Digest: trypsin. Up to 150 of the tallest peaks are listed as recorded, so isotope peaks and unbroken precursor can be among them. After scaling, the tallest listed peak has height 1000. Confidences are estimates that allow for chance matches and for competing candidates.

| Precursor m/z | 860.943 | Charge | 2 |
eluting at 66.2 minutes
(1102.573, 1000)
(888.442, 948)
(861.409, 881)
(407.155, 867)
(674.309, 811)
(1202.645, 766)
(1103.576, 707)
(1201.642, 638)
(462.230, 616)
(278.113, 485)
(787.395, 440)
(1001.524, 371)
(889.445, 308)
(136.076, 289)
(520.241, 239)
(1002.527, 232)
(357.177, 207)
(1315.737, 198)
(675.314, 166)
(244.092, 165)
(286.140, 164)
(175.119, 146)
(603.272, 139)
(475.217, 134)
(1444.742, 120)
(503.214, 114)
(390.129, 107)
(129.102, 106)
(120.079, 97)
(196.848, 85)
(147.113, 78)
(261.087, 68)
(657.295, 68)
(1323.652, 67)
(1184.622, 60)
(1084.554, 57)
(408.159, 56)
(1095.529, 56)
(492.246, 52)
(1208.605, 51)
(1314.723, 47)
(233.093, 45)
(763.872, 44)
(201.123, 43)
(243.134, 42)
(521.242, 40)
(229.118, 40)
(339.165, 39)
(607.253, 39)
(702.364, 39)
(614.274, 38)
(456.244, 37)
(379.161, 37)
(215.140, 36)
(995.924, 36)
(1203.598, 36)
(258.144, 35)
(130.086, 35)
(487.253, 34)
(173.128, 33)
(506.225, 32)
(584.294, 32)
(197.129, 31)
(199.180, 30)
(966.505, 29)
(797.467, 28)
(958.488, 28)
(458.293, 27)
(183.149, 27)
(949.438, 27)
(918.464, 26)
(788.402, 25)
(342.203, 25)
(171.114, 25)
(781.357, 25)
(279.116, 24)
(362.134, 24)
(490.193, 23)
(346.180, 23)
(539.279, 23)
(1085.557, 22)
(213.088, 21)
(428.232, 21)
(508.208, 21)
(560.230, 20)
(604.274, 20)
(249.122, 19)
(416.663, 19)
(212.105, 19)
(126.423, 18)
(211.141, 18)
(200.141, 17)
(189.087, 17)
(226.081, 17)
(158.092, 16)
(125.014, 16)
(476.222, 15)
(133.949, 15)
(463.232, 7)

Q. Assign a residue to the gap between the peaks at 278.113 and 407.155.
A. Peak-to-peak difference 129.042; matches glutamate (E), residue mass 129.043.

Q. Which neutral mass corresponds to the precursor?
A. 1719.871 Da, i.e. (m/z − 1.00728) × 2.

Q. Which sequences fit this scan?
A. YNEIVTLTLPDGTQ(deam)R, probability 0.95

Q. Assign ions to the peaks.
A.
136.076: Imm-Y
158.092: y1-NH3
173.128: internal VT-CO
175.119: y1
197.129: internal TL-H2O
201.123: internal VT
213.088: internal PD
215.140: internal TL
226.081: internal NE-H2O
243.134: internal EI
244.092: internal NE
261.087: b2-NH3
278.113: b2
279.116: b2 isotope
339.165: internal NEI-H2O
342.203: internal EIV
357.177: internal NEI
379.161: a3
390.129: b3-NH3
407.155: b3
408.159: b3 isotope
456.244: internal NEIV
462.230: y4
463.232: y4 isotope
492.246: a4
503.214: b4-NH3
520.241: b4
521.242: b4 isotope
560.230: y5-NH3
674.309: y6
675.314: y6 isotope
787.395: y7
788.402: y7 isotope
888.442: y8
889.445: y8 isotope
1001.524: y9
1002.527: y9 isotope
1084.554: y10-H2O
1085.557: y10-H2O isotope
1102.573: y10
1103.576: y10 isotope
1184.622: y11-NH3
1201.642: y11
1202.645: y11 isotope
1314.723: y12

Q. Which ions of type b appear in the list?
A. b2, b3 and b4.